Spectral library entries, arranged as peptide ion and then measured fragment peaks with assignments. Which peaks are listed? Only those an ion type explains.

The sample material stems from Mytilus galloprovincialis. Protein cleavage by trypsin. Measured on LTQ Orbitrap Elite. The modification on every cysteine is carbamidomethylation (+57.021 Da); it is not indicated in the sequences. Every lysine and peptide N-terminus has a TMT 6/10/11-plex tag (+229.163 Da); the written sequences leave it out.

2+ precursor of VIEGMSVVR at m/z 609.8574
104.0524	7	Imm-M
158.0921	12	y1-17
175.1191	59	y1
230.1699	100	whole tag
257.1607	16	y2-17
274.1880	6	y2
276.1016	4	internal GMS
300.1547	13	internal IEG
301.2440	30	a1
329.2386	34	b1
373.2552	4	y3
405.1430	5	internal EGMS
414.3262	5	a2
442.3232	15	b2
543.3656	4	a3
571.3667	12	b3
628.3865	33	b4
648.3503	33	y6
731.4301	7	a5
759.4277	25	b5
777.3939	11	y7
818.4598	8	a6
828.4482	20	b6-18
846.4602	43	b6
890.4755	29	y8
945.5233	5	b7
1218.7085	38	p
ID confidence: 99%

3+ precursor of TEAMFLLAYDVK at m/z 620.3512
120.0808	33	Imm-F
136.0762	17	Imm-Y
230.1702	24	whole tag
376.2757	24	y1
460.2612	9	b2
475.3442	23	y2
503.3040	9	a3
531.2975	36	b3
590.3713	33	y3
634.3461	9	a4
662.3383	56	b4
753.4329	19	y4
781.4116	22	a5
809.4074	100	b5
824.4703	9	y5
922.4890	17	b6
ID confidence: 99%

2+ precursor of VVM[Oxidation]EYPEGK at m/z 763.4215
136.0756	4	Imm-Y
230.1703	100	whole tag
301.2437	52	a1
329.2385	51	b1
376.1527	2	internal VM[Oxidation]E
376.2756	8	y1
400.3118	34	a2
428.3069	23	b2
433.2973	24	y2
511.3438	11	b3-64
562.3408	6	y3
575.3437	3	b3
640.3868	34	b4-64
659.3924	63	y4
676.3900	4	a4
704.3851	6	b4
803.4496	17	b5-64
822.4558	20	y5
933.4886	9	y6-18
951.4989	7	y6
1029.5398	2	b7-64
1034.5334	13	y7-64
1133.6050	9	y8-64
ID confidence: 99%

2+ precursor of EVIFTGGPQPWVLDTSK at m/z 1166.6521
120.0806	7	Imm-F
159.0921	8	Imm-W
226.1189	17	internal PQ
230.1699	63	whole tag
283.1401	7	internal GPQ
331.2181	31	a1
359.2126	100	b1
376.2763	14	y1
383.2081	22	internal PWV
430.2868	33	a2
458.2812	84	b2
463.3081	12	y2
543.3717	14	a3
564.3539	40	y3
571.3651	72	b3
679.3793	15	y4
718.4323	27	b4
819.4799	23	b5
876.4980	21	b6
891.5297	12	y6
905.5228	8	a7
933.5267	37	b7
1174.6594	41	y8
ID confidence: 99%

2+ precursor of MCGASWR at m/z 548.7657
112.0868	4	Imm-R-17
133.0429	9	Imm-C(cam)
158.0922	14	y1-17
159.0915	66	Imm-W
175.1189	51	y1
230.1699	100	whole tag
289.0965	16	internal CGA
333.2159	10	a1
344.1714	16	y2-17
361.2136	10	b1
376.1277	6	internal CGAS
431.2021	6	y3-17
493.2452	5	a2
521.2404	11	b2
576.2888	10	y5
578.2623	30	b3
621.3041	24	a4
649.2997	34	b4
708.3369	20	a5
718.3184	6	b5-18
736.3278	27	b5
1096.5227	22	p
ID confidence: 99%